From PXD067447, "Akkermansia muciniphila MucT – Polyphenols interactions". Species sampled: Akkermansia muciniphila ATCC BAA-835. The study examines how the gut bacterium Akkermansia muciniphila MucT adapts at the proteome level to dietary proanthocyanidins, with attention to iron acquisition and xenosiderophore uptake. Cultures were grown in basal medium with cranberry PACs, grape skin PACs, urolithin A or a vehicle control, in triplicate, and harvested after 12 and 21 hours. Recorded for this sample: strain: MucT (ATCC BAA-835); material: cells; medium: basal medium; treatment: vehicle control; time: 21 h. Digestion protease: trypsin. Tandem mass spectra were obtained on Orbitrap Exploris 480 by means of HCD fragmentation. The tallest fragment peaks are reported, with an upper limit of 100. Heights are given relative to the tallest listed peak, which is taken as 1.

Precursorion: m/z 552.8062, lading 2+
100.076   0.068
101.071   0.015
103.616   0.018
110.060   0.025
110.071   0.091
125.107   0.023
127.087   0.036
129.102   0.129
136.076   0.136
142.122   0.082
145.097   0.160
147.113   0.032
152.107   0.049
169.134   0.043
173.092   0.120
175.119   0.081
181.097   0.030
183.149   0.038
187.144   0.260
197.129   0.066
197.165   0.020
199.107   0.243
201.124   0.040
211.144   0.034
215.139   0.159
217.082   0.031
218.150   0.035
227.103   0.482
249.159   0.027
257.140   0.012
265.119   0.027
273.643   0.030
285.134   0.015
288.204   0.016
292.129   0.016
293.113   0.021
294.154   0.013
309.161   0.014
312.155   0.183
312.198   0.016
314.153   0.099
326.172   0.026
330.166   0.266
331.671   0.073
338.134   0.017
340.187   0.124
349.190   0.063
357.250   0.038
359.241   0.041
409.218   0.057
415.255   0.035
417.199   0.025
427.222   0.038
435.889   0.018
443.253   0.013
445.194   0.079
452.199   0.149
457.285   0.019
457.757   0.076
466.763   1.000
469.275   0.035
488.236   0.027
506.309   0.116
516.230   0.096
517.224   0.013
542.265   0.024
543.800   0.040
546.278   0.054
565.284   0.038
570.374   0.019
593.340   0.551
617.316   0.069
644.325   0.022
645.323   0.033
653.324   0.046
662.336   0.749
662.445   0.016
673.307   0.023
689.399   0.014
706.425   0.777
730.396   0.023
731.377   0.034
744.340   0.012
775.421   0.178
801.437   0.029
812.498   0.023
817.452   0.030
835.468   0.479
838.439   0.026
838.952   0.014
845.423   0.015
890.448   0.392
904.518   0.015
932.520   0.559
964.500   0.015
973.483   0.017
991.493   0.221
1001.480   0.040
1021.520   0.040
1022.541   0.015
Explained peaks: 175.119 (y1 +R), 288.204 (y2 +I), 359.241 (y3 +A), 506.309 (y4 +F), 593.340 (y5 +S), 706.425 (y6 +I), 835.468 (y7 +E), 932.520 (y8 +P), 466.763 (y8++), 173.092 (b2 +AT), 689.399 (y6-NH3), 817.452 (y7-H2O), 457.757 (y8-H2O++), 145.097 (a2), 543.800 (p-H2O++), 181.097 (int. TP-H2O), 199.107 (int. TP), 201.124 (int. IS), 227.103 (int. PE), 340.187 (int. PEI), 427.222 (int. PEIS), 645.323 (int. PEISFA)
Top candidate: ATPEISFAIR (confident)
Chemical formula: C50H81N13O15; Calculated monoisotopic mass: 1103.5975 Da; Error: +0.3 ppm; Intensity explained: 50%; Bond coverage: 8 of 9; From protein: Phosphoglucomutase/phosphomannomutase alpha/beta/alpha domain I (Amuc_0155, B2ULV5); Residues: 175-184; Species: Akkermansia muciniphila; Residues the ladder does not order: A1-T2
Probably mixed in: LTDLPICMAK [z=2] - 147.113 (y1), 215.139 (b2), 218.150 (y2), 330.166 (b3), 349.190 (y3), 443.253 (b4), 452.199 (y4), 565.284 (y5), 662.336 (y6), 775.421 (y7), 890.448 (y8), 991.493 (y9)